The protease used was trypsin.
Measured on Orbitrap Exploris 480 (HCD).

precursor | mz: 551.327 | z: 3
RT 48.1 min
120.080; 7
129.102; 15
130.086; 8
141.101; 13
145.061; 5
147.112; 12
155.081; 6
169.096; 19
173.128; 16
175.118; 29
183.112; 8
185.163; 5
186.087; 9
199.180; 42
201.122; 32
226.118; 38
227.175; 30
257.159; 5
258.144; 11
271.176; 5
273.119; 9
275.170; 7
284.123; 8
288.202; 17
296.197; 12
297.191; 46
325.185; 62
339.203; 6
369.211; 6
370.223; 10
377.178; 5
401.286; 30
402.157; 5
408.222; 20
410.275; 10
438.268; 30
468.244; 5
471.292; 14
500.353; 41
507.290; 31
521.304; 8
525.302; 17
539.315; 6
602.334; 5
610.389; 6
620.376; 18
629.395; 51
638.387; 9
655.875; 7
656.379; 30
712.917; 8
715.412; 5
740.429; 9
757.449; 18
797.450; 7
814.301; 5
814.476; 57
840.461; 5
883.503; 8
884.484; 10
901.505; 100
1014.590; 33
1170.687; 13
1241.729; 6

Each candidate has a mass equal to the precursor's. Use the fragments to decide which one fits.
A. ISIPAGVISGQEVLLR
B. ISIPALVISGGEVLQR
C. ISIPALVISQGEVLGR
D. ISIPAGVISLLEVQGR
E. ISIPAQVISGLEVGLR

ISIPAGVISGQEVLLR, option A.

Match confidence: secure, 99%
Explained peaks: PA-CO internal (141.10), SG internal (145.06), PA internal (169.10), a2+ (173.13), y1+ (175.12), b2-H2O+ (183.11), GQ internal (186.09), LL-CO internal (199.18), b2+ (201.12), PAG internal (226.12), LL internal (227.18), ISG internal (258.14), y2-NH3+ (271.18), SGQ internal (273.12), y2+ (288.20), b3-H2O+ (296.20), PAGV internal (325.19), IPAG internal (339.20), SIPA internal (369.21), y6-H2O++ (370.22), y3+ (401.29), SGQE internal (402.16), PAGVI internal (438.27), y4+ (500.35), b6-H2O+ (521.30), PAGVIS internal (525.30), b6+ (539.32), a7+ (610.39), b7-H2O+ (620.38), y5+ (629.40), b7+ (638.39), y6-NH3+ (740.43), y6+ (757.45), y7-NH3+ (797.45), y7+ (814.48), y8-H2O+ (883.50), y8-NH3+ (884.48), y8+ (901.51), y9+ (1014.59), y11+ (1170.69), y12+ (1241.73)